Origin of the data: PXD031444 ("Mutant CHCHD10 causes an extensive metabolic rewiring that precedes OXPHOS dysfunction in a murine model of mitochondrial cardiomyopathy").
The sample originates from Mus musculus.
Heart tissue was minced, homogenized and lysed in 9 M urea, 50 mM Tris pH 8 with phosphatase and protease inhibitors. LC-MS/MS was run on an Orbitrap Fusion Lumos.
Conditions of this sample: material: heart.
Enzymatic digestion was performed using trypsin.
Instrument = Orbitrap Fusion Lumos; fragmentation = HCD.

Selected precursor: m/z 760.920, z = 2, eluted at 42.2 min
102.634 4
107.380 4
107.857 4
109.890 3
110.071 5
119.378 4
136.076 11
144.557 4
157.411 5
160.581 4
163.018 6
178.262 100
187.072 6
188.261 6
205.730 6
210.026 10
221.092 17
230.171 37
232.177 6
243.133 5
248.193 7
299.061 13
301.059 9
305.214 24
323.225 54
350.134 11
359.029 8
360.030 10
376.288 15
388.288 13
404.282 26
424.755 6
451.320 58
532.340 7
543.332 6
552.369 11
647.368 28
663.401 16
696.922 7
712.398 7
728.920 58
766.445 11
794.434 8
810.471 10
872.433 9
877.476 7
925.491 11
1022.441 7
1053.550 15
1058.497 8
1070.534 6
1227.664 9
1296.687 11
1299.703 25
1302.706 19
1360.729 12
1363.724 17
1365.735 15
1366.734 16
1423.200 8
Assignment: (+304.21)-VQDFM(+15.99)EK(+304.21) (prob. 98%)
Formula: C55[13C]14H111N11[15N]4O20S
Share of listed intensity explained: 34%
Protein: Phospholipase B-like 1 (Plbd1, Q8VCI0)
Taxon: Mus musculus
Neutral mass: 1519.825 Da
Fragment assignments: 451.32 is y1, 404.28 is b1, 532.34 is b2, 647.37 is b3, 794.43 is b4, 663.40 is y3-CH4SO, 810.47 is y4-CH4SO, 925.49 is y5-CH4SO, 1053.55 is y6-CH4SO, 877.48 is b5-CH4SO, 376.29 is a1, 766.45 is a4, 728.92 is parent-CH4SO++, 305.21 is intact tag